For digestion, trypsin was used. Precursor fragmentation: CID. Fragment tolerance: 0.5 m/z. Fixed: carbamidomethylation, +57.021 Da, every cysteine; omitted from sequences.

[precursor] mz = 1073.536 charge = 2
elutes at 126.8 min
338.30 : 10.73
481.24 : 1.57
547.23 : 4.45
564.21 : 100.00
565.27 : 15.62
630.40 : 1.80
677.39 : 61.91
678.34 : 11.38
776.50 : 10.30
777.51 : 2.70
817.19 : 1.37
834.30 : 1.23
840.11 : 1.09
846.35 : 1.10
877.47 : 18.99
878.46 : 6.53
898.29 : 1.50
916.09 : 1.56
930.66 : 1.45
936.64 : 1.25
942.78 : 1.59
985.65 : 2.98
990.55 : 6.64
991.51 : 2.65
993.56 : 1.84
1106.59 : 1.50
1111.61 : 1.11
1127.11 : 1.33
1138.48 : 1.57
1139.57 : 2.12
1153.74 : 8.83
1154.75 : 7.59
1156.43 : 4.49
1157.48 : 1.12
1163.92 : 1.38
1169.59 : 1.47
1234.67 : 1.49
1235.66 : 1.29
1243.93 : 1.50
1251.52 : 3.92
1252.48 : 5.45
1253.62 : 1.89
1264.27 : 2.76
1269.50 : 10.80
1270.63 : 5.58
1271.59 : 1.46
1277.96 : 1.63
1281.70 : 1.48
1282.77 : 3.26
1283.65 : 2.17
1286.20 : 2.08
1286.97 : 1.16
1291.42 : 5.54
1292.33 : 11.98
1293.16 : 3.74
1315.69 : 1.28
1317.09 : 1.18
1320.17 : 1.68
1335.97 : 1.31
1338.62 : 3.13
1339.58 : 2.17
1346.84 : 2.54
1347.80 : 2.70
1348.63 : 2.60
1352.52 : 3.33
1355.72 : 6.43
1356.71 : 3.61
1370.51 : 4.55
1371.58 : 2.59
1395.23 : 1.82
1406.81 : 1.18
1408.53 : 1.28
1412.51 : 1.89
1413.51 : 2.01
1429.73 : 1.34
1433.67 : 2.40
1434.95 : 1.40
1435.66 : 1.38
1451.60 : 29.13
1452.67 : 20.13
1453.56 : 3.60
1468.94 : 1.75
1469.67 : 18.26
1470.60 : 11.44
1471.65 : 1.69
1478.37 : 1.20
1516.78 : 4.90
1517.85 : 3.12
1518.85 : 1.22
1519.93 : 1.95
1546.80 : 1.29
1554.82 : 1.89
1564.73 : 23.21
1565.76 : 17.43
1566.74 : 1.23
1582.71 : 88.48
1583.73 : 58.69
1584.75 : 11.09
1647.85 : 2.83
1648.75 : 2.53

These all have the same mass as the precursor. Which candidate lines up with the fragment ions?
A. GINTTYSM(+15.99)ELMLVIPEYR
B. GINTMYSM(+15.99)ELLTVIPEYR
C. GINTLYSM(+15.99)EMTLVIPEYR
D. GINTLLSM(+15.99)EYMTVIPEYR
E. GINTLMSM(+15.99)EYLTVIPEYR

Candidate E, GINTLMSM(+15.99)EYLTVIPEYR.

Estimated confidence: 99%
Ion assignments: 338.30 (y2 +YR), 564.21 (y4 +PE), 677.39 (y5 +I), 776.50 (y6 +V), 877.47 (y7 +T), 990.55 (y8 +L), 1153.74 (y9 +Y), 1282.77 (y10 +E), 1516.78 (y12 +SM(+15.99)), 1647.85 (y13 +M), 1156.43 (b10), 1269.50 (b11 +L), 1370.51 (b12 +T), 1469.67 (b13 +V), 1582.71 (b14 +I), 547.23 (y4-NH3), 1139.57 (b10-NH3), 1251.52 (b11-H2O), 1252.48 (b11-NH3), 1352.52 (b12-H2O), 1451.60 (b13-H2O), 1564.73 (b14-H2O), 565.27 (y4 isotope), 678.34 (y5 isotope), 777.51 (y6 isotope), 878.46 (y7 isotope), 991.51 (y8 isotope), 1154.75 (y9 isotope), 1157.48 (b10 isotope), 1253.62 (b11-NH3 isotope), 1270.63 (b11 isotope), 1283.65 (y10 isotope), 1371.58 (b12 isotope), 1470.60 (b13 isotope), 1517.85 (y12 isotope), 1583.73 (b14 isotope), 1648.75 (y13 isotope)